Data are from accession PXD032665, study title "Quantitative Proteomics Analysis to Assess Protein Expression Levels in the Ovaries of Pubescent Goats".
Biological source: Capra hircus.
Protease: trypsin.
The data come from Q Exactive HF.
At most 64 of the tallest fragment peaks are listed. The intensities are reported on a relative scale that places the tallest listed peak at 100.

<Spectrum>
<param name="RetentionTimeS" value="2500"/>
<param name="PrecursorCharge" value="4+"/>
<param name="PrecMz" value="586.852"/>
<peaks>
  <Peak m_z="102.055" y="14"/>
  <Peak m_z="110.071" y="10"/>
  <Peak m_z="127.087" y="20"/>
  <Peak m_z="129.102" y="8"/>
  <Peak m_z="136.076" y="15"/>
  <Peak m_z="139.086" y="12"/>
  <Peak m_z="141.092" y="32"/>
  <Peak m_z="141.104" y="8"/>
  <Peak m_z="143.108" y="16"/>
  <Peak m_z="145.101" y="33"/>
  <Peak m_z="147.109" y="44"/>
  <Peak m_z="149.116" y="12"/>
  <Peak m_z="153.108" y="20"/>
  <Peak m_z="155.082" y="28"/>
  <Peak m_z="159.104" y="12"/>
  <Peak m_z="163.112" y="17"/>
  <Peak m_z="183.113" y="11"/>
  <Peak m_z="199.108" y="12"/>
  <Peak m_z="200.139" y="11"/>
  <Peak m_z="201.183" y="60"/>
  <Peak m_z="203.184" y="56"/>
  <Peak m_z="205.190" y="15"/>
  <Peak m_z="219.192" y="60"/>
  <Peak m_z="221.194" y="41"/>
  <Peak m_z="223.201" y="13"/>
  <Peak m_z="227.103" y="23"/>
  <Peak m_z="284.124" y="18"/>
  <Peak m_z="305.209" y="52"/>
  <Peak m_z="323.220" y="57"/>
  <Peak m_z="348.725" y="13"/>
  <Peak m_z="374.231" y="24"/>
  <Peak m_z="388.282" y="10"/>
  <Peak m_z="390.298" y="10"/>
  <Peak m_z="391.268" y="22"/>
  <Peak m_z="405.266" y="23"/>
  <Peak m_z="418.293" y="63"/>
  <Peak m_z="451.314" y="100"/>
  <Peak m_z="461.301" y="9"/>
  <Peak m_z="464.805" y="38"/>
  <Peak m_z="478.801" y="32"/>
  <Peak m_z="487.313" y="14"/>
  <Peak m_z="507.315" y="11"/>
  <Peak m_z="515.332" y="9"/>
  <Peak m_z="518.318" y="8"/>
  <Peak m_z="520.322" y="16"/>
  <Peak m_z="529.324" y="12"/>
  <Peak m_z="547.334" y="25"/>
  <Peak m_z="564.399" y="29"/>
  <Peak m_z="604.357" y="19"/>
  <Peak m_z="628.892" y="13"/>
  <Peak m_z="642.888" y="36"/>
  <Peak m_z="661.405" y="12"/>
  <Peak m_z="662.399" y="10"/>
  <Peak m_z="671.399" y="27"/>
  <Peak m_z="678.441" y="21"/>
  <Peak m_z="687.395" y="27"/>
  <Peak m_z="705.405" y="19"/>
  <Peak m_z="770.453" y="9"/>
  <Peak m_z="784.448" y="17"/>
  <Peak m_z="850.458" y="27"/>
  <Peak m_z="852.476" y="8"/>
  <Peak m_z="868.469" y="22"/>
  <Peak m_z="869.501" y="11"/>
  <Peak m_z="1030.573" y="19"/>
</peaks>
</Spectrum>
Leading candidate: (+304.21)-IEGTFK(+304.21)GPEVNLK(+304.21)
Match confidence: 99%
Molecular formula: C86[13C]21H178N25[15N]3O29; Intensity explained: 34%; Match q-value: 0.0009; Neutral mass: 2343.379 Da
Assigned peaks:
ion	m/z
E immonium	102.055
int GPE	284.124
tag ion	305.209
a1	390.298
b1	418.293
y1	451.314
b2-H2O	529.324
b2	547.334
y2	564.399
b3	604.357
b6++	642.888
b7-H2O++	662.399
b7++	671.399
y3	678.441
b4-H2O	687.395
b4	705.405
b9++	784.448
b5	852.476